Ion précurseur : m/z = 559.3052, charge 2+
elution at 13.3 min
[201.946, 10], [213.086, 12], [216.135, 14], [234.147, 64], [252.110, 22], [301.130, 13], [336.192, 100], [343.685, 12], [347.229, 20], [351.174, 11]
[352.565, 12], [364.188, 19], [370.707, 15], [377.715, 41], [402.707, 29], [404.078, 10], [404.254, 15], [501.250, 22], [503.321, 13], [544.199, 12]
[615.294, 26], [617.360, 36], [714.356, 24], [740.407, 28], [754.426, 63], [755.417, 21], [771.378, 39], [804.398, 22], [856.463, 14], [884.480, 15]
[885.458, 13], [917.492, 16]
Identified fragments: y2-H2O = 216.135 | y2 = 234.147 | int(HN) = 252.110 | int(YH) = 301.130 | a2 = 336.192 | y3 = 347.229 | b2 = 364.188 | y7 2+ = 377.715 | y4 = 404.254 | b3 = 501.250 | y5 = 503.321 | b4 = 615.294 | y6 = 617.360 | b5 = 714.356 | y7 = 754.426 | b6 = 771.378 | b7 = 884.480 | y8 = 917.492
Peptide call: K[Lactyl]YHNVGLSK [moderate, 75%] / none of these [very weak, 25%]

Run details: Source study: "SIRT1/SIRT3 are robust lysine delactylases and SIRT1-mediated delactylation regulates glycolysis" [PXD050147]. The material is from Homo sapiens. HepG2 cell lysates were digested in solution with trypsin. Peptides were enriched with pan anti-Kla or pan anti-Kac antibody beads in NETN buffer, eluted with 0.1% TFA, and analysed label-free on a Q Exactive HF. Sample details: strain: HepG2; material: cells; health: hepatoblastoma; genotype: SIRT1 knockout; extract: lysine lactylation peptide enrichment (pan anti-Kla). Protease: trypsin. The measurements used Q Exactive HF as the mass spectrometer and HCD for fragmentation.